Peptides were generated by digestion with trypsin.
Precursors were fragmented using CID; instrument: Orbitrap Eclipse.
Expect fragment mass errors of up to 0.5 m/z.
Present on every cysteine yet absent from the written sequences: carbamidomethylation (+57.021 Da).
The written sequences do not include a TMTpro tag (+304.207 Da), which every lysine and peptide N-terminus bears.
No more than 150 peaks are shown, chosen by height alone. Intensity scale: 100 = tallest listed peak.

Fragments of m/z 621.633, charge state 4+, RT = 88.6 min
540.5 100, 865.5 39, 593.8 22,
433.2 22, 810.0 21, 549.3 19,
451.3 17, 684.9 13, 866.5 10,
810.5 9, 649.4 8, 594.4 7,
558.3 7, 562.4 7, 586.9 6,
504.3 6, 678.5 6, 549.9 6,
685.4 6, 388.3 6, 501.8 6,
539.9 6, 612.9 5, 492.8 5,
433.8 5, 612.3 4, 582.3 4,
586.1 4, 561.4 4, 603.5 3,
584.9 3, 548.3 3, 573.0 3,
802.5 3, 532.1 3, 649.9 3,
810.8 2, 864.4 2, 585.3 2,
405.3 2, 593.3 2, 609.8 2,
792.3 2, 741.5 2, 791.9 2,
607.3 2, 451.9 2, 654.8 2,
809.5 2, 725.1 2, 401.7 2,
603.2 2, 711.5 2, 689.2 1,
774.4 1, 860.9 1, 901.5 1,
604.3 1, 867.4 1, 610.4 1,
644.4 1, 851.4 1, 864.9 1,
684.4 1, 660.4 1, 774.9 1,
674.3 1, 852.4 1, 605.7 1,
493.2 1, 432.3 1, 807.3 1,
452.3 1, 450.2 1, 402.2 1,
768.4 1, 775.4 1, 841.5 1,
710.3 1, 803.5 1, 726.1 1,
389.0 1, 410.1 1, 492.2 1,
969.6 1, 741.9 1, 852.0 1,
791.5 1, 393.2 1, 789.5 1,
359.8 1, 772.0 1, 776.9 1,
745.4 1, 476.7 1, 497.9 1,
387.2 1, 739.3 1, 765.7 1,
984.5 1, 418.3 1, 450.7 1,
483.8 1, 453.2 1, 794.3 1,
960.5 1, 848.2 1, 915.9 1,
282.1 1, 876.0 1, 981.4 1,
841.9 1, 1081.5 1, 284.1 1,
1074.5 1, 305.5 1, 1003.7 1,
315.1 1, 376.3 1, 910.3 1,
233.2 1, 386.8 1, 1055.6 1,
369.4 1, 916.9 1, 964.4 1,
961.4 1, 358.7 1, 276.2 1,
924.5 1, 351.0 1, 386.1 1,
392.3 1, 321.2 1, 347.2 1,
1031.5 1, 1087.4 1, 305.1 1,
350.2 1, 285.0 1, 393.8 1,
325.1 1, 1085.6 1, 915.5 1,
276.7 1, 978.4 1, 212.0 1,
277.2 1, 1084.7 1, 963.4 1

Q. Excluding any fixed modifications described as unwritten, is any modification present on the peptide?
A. None to report.

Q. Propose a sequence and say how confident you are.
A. VDGIIVTLAKPDAMK (90%); alternatively VDGLIVTLAKPDAMK (5%)

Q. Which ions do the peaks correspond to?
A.
m/z 433.2: y5++ or y1-H2O
m/z 451.3: y1
m/z 501.8: b7++
m/z 548.3: a3
m/z 549.3: b8-H2O++
m/z 582.3: y2
m/z 584.9: b9-H2O++
m/z 593.8: b9++
m/z 649.4: y6++
m/z 684.9: y7++
m/z 741.5: y8++
m/z 802.5: b5
m/z 803.5: b5 M+1
m/z 810.0: b10++
m/z 865.5: y5
m/z 866.5: y5 M+1